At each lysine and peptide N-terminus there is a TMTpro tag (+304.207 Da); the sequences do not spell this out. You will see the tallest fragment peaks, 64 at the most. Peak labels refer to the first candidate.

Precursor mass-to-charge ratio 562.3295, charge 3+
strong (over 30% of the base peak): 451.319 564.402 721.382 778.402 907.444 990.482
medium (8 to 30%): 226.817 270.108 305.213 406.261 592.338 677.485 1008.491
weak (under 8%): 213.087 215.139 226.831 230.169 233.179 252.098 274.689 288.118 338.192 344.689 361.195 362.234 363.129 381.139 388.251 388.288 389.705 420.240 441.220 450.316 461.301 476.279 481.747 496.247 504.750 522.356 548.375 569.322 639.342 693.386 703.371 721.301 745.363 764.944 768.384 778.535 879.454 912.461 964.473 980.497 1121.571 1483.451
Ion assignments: 451.319 [y1]; 564.402 [y2]; 677.485 [y3]; 778.535 [y4]; 406.261 [b1]; 592.338 [b2]; 721.382 [b3]; 778.402 [b4]; 907.444 [b5]; 1008.491 [b6]; 1121.571 [b7]; 703.371 [b3-H2O]; 990.482 [b6-H2O]; 693.386 [a3]; 879.454 [a5]; 980.497 [a6]; 215.139 [internal TL]; 270.108 [internal GET-H2O]; 288.118 [internal GET]; 305.213 [intact tag]
Best hit: TWEGETLLK (confident)
Modified residues: only the fixed ones
Chemical formula: C65[13C]14H127N13[15N]4O22
Matched intensity: 75%
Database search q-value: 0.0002
Source protein: Probable ATP-binding protein YbiT (Bd3637, Q6MHB3)

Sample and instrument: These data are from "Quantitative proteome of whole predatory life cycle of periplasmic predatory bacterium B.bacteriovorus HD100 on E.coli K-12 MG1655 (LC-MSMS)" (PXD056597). Sampled organism(s): Bdellovibrio bacteriovorus HD100. Sample details: strain: HD100 and K-12 MG1655; material: cell pellet; genotype: wild type; medium: Ca/HEPES buffer. Cleavage enzyme: trypsin. For these measurements the instrument was Orbitrap Fusion Lumos.